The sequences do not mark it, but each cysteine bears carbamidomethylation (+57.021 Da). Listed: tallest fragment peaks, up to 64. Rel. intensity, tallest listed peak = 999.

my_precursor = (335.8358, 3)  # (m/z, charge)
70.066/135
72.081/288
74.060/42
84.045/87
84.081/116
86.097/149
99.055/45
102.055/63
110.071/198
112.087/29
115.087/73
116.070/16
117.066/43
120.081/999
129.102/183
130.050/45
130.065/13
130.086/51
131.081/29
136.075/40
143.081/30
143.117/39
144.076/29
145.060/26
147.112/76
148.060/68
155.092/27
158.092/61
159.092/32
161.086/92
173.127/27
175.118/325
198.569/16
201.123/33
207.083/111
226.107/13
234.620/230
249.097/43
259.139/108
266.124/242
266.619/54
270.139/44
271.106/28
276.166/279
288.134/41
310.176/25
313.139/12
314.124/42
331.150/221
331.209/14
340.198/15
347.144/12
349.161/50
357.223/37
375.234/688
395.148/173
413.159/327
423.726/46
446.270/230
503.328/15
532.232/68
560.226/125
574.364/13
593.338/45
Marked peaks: 175.118 [y1] | 276.166 [y2] | 375.234 [y3] | 446.270 [y4] | 593.338 [y5] | 266.124 [b2] | 413.159 [b3] | 207.083 [b3²⁺] | 560.226 [b4] | 158.092 [y1-NH3] | 259.139 [y2-NH3] | 357.223 [y3-H2O] | 249.097 [b2-NH3] | 349.161 [b3-CH4SO] | 395.148 [b3-H2O] | 198.569 [b3-NH3²⁺] | 532.232 [a4] | 173.127 [int(VT-CO)] | 201.123 [int(VT)] | 72.081 [imm. V] | 74.060 [imm. T] | 84.045 [imm. Q-NH3] | 110.071 [imm. H] | 112.087 [imm. R-NH3] | 120.081 [imm. F]
Likeliest peptide: HQM(ox)FAVTR (0.99)
Formula: C43H68N14O12S
Theoretical neutral mass: 1004.4862 Da
Precursor error: -0.6 ppm
Explained intensity: 67%
Precursor neutral mass: 1004.486 Da

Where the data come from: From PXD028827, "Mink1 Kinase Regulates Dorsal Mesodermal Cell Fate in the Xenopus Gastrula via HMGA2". Source organism: Xenopus tropicalis. Uninjected control and mink1 CRISPR (crispant) embryos were collected at gastrula stages 10, 11.5 and 12 (stage 12 crispants split into phenotypic and normal-looking embryos) for proteomics to find mink1 targets, each sample analysed as an enriched fraction and its flow-through. Recorded for this sample: material: whole embryo lysate, soluble fraction; genotype: mink1 crispant; treatment: Cas9 with mink1 sgRNA injection; time: stage 11.5. The spectra were recorded on LTQ Orbitrap Elite.